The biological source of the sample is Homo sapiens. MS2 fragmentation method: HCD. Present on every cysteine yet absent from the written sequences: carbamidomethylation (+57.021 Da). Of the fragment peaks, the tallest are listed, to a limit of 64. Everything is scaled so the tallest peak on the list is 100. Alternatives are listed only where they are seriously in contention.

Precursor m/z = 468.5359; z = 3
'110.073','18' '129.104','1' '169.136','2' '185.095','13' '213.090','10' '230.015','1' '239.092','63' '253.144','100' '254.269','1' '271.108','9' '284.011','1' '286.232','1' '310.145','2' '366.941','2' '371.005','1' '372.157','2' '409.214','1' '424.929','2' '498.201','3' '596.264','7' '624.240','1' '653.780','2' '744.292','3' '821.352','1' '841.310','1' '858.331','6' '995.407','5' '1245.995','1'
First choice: PDPVHNNEETHD (confidence 99%)
Mods: none | Monoisotopic mass: 1402.5749 Da | Mass error: +7.8 ppm | Explained intensity: 29% | Cleavages seen: 8 of 11 | Taxon: Homo sapiens | Observed mass: 1402.586 Da | Order taken from the database: N7-E9, H11-D12
Ion assignments: 110.073: H immonium | 185.095: a2 | 213.090: b2 | 271.108: y2 | 310.145: b3 | 372.157: y3 | 409.214: b4 | 498.201: y8^2 | 596.264: y10^2 | 653.780: y11^2 | 744.292: y6 | 841.310: y7-NH3 | 858.331: y7